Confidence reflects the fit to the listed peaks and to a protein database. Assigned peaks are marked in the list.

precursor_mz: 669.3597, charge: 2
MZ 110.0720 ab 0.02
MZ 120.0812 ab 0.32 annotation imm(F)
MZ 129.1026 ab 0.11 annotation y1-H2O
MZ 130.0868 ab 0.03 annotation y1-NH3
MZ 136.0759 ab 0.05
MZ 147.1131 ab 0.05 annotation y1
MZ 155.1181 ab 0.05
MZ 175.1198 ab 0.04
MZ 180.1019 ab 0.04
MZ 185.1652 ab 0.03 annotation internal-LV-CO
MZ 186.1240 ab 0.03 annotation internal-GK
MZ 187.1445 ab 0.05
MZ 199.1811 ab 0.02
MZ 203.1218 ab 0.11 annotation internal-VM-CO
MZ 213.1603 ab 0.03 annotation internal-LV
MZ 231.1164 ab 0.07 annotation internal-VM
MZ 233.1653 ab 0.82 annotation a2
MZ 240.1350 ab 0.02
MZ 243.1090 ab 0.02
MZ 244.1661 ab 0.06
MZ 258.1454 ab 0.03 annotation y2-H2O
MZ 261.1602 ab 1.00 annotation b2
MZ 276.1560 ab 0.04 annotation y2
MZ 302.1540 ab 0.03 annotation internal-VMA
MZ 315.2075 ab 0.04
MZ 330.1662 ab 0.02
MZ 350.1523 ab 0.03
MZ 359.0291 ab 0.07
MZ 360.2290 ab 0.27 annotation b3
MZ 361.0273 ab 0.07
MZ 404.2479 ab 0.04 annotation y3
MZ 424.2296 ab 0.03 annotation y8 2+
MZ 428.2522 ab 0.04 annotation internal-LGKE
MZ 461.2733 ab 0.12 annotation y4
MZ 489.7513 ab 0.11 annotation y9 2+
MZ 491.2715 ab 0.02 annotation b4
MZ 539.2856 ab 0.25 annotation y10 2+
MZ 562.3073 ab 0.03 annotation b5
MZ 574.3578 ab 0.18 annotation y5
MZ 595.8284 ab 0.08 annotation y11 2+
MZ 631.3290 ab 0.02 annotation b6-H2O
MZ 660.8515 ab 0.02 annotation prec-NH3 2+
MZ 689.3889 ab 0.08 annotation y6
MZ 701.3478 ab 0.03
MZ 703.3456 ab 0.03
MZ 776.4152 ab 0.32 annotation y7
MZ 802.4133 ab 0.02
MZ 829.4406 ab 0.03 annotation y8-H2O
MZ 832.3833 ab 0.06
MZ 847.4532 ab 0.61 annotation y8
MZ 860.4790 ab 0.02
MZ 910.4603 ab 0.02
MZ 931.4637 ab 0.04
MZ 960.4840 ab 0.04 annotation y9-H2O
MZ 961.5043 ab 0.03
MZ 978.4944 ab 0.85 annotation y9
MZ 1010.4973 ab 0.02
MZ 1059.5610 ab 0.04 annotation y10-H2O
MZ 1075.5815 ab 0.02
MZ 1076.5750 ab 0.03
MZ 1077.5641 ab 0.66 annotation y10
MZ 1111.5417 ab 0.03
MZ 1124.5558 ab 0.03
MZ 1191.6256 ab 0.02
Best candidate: FLVMASDLGKEK
Match confidence: high, 99%
Other possibilities: none
PTMs: none; Formula: C60H100N14O18S; Monoisotopic mass: 1336.7061 Da; Precursor error: -0.9 ppm; Intensity explained: 87%; Bonds covered: 11 of 11; Protein match: EP300-interacting inhibitor of differentiation 3 (EID3, Q8N140); Position in protein: 92-103; Protein's organism: Homo sapiens; Precursor neutral mass: 1336.705 Da

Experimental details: The sample was sourced from Homo sapiens. The protease used was trypsin. Fragmentation type: HCD.